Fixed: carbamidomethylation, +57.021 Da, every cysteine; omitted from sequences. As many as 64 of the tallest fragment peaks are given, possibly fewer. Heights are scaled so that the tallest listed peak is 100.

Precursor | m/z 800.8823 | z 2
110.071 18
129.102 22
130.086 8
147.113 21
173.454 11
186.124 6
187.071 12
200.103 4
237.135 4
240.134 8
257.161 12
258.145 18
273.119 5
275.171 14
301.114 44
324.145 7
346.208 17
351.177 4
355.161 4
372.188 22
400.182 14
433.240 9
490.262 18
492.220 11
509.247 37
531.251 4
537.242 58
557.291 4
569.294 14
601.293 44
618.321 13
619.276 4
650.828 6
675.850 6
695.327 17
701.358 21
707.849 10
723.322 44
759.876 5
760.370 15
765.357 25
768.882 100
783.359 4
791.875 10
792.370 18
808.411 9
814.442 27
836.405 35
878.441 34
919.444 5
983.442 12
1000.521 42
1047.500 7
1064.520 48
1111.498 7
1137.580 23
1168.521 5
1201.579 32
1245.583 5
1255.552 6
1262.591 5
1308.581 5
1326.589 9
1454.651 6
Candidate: GENVHWIM(ox)QGSAQK
Confidence in the match: very strong
Modifications: oxidation on M8 | Chemical formula: C68H105N21O22S | Matched intensity: 94% | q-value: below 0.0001
What each peak is:
ion	m/z
imm. H	110.071
y1-H2O	129.102
y1-NH3	130.086
y1	147.113
b2	187.071
internal AQ	200.103
internal VH	237.135
y2-H2O	257.161
y2-NH3	258.145
a3	273.119
y2	275.171
b3	301.114
internal HW	324.145
y3	346.208
internal NVH	351.177
a4	372.188
b4	400.182
y4	433.240
y5	490.262
b8++	492.220
a5	509.247
b5	537.242
y10-CH4SO++	569.294
y10++	601.293
y6	618.321
b11-H2O++	619.276
y11++	650.828
y12-CH4SO++	675.850
a6	695.327
y7-CH4SO	701.358
y12++	707.849
b6	723.322
y7	765.357
parent-CH4SO++	768.882
parent-H2O++	791.875
parent-NH3++	792.370
a7	808.411
y8-CH4SO	814.442
b7	836.405
y8	878.441
b8-CH4SO	919.444
b8	983.442
y9-CH4SO	1000.521
y9-NH3	1047.500
y9	1064.520
b9	1111.498
y10-CH4SO	1137.580
b10	1168.521
y10	1201.579
b11	1255.552
b12-CH4SO	1262.591
b12-H2O	1308.581
b12	1326.589
b13	1454.651

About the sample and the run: Organisms in this study: Sulfurospirillum multivorans and Sulfurospirillum cavolei NBRC 109482. Conditions of this sample: material: cells; extract: crude extract, short SDS gel cleanup. Digest: trypsin. Instrument: Orbitrap Fusion, HCD.